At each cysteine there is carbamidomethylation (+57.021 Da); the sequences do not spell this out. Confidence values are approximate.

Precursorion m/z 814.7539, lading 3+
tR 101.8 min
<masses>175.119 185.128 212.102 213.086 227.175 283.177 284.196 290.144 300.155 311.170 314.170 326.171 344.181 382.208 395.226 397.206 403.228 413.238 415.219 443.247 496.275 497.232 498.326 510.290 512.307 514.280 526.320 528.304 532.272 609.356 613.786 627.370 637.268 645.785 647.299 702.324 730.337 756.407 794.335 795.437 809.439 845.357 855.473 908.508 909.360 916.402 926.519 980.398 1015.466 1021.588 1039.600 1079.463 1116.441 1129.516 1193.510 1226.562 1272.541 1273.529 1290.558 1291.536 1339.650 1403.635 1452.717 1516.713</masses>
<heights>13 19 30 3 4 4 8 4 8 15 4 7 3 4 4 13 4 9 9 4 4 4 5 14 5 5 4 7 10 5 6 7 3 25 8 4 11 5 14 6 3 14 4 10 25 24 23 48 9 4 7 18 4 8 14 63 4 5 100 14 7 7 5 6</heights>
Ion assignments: 1290.558 y11, 1226.562 y11-64, 980.398 y8, 212.102 internal PN, 909.360 y7, 645.785 y11^2+, 916.402 y8-64, 926.519 b9, 185.128 b2, 1079.463 y9, 311.170 internal PNV, 845.357 y7-64, 1193.510 y10, 794.335 y6, 510.290 b5-18, 397.206 b4-18, 175.119 y1, 730.337 y6-64, 532.272 y4, 908.508 b9-18, 415.219 b4, 1015.466 y9-64, 413.238 internal EGIL, 284.196 internal GIL, 300.155 internal EGI, 1129.516 y10-64, 647.299 y5, 528.304 b5, 1039.600 b10, 627.370 b6, 1339.650 y12-64, 1403.635 y12, 326.171 internal IET-18, 613.786 y11-64^2+, 1516.713 y13, 756.407 b7, 1273.529 y11-17, 609.356 b6-18, 702.324 y12^2+, 1021.588 b10-18, 403.228 y3, 290.144 y2, 497.232 internal PNVAD, 314.170 b3, 382.208 internal PNVA, 443.247 internal ETLV, 1272.541 y11-18, 227.175 internal IL, 637.268 y11-17^2+, 344.181 internal IET
Shortlist:
1) AIETLVEGILLPNVADM(+15.99)DELDR - 99%
Mods: oxidation on M17; Formula: C105H176N26O38S; Calculated monoisotopic mass: 2441.2360 Da; Mass error: +1.6 ppm; Intensity explained: 90%; Protein match: TBP-associated factor 6 (SMACR_05148, A0A8S8ZQZ1)

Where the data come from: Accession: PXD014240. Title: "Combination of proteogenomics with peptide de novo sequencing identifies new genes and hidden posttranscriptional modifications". The sample under study is from Sordaria macrospora. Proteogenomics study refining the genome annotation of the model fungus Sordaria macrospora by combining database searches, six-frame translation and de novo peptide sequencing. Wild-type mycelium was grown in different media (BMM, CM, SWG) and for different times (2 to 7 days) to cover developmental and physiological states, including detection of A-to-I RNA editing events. The sample: strain: R19027 (wild type); genotype: wild type; genome: PRJNA391581; material: mycelium; time: 7 days; medium: BMM liquid medium; method: trypsin digestion, pH 8. Proteins were subjected to digestion with trypsin.